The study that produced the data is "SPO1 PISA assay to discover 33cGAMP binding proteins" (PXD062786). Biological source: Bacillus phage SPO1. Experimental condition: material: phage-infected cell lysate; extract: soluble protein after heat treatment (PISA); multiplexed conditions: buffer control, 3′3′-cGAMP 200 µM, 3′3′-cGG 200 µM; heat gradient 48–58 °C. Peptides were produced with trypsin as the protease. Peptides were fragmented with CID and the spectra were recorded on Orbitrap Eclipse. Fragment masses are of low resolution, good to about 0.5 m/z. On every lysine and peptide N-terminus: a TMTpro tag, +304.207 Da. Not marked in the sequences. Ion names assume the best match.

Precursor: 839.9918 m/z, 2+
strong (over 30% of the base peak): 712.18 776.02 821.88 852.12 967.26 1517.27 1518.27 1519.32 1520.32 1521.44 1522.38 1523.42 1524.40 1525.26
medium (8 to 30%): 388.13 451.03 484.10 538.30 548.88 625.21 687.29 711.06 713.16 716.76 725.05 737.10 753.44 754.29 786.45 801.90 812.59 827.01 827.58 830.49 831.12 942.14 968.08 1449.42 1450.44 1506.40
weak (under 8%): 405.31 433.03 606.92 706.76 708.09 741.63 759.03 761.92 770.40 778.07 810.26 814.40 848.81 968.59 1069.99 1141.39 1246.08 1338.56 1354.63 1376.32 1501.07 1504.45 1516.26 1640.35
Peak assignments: 451.03 (y1) | 538.30 (y2) | 625.21 (y3) | 712.18 (y4) | 827.01 (y5) | 942.14 (y6) | 737.10 (b1) | 852.12 (b2) | 967.26 (b3) | 1141.39 (b5) | 433.03 (y1-18) | 810.26 (y5-17) | 830.49 (parent-18(2+)) | 713.16 (y4+i) | 968.08 (b3+i)
Potential peptides:
1. KDDSSSK | 99%
Modified residues: only the fixed ones | Molecular formula: C53[13C]21H126N12[15N]6O24 | Calculated monoisotopic mass: 1677.9719 Da | Explained intensity: 27% | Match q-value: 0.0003 | Neutral mass: 1677.969 Da